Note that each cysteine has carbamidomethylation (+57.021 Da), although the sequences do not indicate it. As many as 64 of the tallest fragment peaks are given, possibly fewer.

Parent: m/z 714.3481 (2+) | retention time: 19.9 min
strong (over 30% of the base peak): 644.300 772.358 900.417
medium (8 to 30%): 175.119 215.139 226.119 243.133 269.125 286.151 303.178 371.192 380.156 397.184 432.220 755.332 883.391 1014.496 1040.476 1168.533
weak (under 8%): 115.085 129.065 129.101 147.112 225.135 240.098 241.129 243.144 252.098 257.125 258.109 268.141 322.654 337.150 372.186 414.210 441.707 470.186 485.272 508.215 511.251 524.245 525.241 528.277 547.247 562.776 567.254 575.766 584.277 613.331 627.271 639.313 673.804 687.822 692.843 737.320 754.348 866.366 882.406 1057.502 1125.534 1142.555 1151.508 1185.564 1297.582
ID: LEQR[Deamidated]QQPDEQR
Confidence: 99%
Runners-up: none close
Chemical formula: C57H94N20O23
Calculated mass: 1426.6801 Da
Error: +1.1 ppm
Protein's organism: Homo sapiens
Stretches of unproven order: L1-E2
Peak annotations:
y1	175.119
a2	215.139
int QP	226.119
int EQ-H2O	240.098
b2	243.133
int QQ	257.125
int EQ	258.109
y2-NH3	286.151
y2	303.178
y5^2	322.654
b3	371.192
y3-H2O	414.210
y3	432.220
y7-H2O^2	441.707
int QPDE	470.186
b4-NH3	511.251
b4	528.277
y4	547.247
y9-H2O^2	584.277
y5-NH3	627.271
b5-NH3	639.313
y5	644.300
y6-H2O	754.348
y6-NH3	755.332
y6	772.358
y7-H2O	882.406
y7-NH3	883.391
y7	900.417
y8-NH3	1040.476
y8	1057.502
y9-NH3	1168.533
y9	1185.564
y10-NH3	1297.582

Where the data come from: The sample was taken from Homo sapiens. Recorded for this sample: clinical group: histologically normal; time: adult; material: retina; extract: basic reversed-phase peptide fractionation; method: basic reversed-phase fractionation, LTQ Orbitrap Elite; fraction: 09. Protein digestion was performed with trypsin. Precursor fragmentation: HCD.